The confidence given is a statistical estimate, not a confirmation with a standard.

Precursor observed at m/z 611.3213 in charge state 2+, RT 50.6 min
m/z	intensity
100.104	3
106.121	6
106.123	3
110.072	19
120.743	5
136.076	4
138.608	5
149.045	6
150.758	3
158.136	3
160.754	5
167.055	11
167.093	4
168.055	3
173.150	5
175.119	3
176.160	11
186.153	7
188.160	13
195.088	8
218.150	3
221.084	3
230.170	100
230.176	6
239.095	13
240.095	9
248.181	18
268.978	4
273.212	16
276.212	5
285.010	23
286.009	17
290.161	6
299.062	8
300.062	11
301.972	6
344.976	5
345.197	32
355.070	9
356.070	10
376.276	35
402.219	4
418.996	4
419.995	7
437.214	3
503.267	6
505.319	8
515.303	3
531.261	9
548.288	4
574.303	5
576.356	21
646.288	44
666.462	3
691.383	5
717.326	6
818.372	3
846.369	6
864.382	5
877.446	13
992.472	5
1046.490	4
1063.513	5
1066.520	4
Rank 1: (tmt)-DGEDAEK(tmt)
Confidence: 99%
Modifications: a TMT 6/10/11-plex tag on the N-terminus and a TMT 6/10/11-plex tag on K7; Molecular formula: C45[13C]8H86N10[15N]2O20; Mass error: -0.8 ppm; Share of listed intensity explained: 45%; Backbone bonds with an ion: 6 of 6; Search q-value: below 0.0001; Protein: Ciz1 zinc finger protein, isoform A (Ciz1, Q9VT61); Position in protein: 282-288; Organism: Drosophila melanogaster; Measured neutral mass: 1220.628 Da; Order not shown by the fragments: none
Marked peaks: intact tag 230.170; b1 345.197; y1 376.276; b2 402.219; a3 503.267; y2 505.319; b3 531.261; y3 576.356; b4 646.288; y4 691.383; b5 717.326; a6 818.372; b6 846.369; y6 877.446

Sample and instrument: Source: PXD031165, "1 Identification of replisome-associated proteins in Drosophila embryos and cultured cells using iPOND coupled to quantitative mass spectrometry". Biological source: Drosophila melanogaster. The protease here was trypsin. How were the ions fragmented? By HCD.